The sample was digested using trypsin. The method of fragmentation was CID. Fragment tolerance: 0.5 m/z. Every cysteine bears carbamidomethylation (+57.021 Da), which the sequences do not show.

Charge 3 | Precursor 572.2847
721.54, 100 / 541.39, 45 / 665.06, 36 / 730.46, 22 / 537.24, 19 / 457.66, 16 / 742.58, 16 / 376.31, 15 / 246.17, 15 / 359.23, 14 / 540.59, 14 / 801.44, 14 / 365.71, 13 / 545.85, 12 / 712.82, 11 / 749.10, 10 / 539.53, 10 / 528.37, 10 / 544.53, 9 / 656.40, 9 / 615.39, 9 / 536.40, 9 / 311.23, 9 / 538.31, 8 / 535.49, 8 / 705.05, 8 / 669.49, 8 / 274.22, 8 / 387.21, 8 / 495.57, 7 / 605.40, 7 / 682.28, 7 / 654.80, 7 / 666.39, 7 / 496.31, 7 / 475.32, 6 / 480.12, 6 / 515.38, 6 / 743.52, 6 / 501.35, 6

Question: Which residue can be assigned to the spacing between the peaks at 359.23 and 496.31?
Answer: The separation is 137.08, consistent with histidine (H) at residue mass 137.06.

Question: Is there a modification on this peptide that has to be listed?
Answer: The answer is no.

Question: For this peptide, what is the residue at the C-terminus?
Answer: D (aspartate).

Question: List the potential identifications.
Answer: CLLNNADLAPHHPKD
Match probability: 99%

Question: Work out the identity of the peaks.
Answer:
246.17	a2
274.22	b2
359.23	y3
365.71	y6++
387.21	b3
457.66	b8++ or y8++
496.31	y4
501.35	b4
515.38	y9++
615.39	b5
665.06	y12++
721.54	y13++
730.46	y6
801.44	y7 or b7

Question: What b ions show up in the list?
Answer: b2, b3, b4 and b5.

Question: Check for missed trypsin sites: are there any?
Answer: It contains 1, located after K14.